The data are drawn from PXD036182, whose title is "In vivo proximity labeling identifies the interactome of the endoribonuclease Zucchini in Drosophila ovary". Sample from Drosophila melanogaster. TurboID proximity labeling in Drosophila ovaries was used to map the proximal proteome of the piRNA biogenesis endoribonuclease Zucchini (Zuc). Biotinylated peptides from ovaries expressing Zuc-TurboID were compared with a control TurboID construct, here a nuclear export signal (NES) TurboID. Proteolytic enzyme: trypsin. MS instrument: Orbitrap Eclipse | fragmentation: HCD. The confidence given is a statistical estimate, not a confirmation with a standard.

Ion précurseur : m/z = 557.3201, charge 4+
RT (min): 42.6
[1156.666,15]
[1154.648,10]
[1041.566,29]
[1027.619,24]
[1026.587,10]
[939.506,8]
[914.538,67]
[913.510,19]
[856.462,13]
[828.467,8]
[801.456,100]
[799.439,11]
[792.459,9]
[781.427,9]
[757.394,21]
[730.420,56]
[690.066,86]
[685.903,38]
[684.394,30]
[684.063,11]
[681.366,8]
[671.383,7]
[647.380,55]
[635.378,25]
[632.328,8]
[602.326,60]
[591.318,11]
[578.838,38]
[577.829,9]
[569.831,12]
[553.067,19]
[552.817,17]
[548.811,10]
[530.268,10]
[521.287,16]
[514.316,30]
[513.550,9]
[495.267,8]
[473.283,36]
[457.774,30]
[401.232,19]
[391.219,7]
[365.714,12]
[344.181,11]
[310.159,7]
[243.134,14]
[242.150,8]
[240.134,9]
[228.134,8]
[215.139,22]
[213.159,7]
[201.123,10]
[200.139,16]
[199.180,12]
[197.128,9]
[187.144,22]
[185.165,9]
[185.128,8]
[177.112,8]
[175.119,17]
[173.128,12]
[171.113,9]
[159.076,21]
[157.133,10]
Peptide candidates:
* GTQSRIGGVTLEILAKEGLQR 99%
Mods: none; Elemental formula: C95H168N30O31; Calculated monoisotopic mass: 2225.2492 Da; Explained intensity: 79%; Bond coverage: 15 of 20; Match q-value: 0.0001; Protein match: Glutamate synthase [NADH] (Glts, M9NFH8); Protein positions: 838-858; Taxon: Drosophila melanogaster; Order not shown by the fragments: G1-T2, S4-R5, G18-Q20
Fragment annotation:
157.133: int LA-CO
159.076: b2
171.113: int IG
173.128: int VT-CO
175.119: y1
185.128: int LA
187.144: int TL-CO
197.128: int TL-H2O
200.139: int AK
201.123: int VT
215.139: int TL
228.134: int IGG
242.150: int LQ
243.134: int LE
344.181: int TLE
365.714: y6^2+
401.232: y7^2+
457.774: y8^2+
473.283: y4
514.316: y9^2+
530.268: b5
552.817: prec-H2O^4+
553.067: prec-NH3^4+
569.831: y10-H2O^2+
578.838: y10^2+
591.318: b12-H2O^2+
602.326: y5
635.378: y11^2+
647.380: y18^3+
685.903: y12^2+
690.066: y19^3+
730.420: y6
757.394: b8
792.459: y15^2+
801.456: y7
828.467: a9
856.462: b9
914.538: y8
939.506: b10-H2O
1027.619: y9
1156.666: y10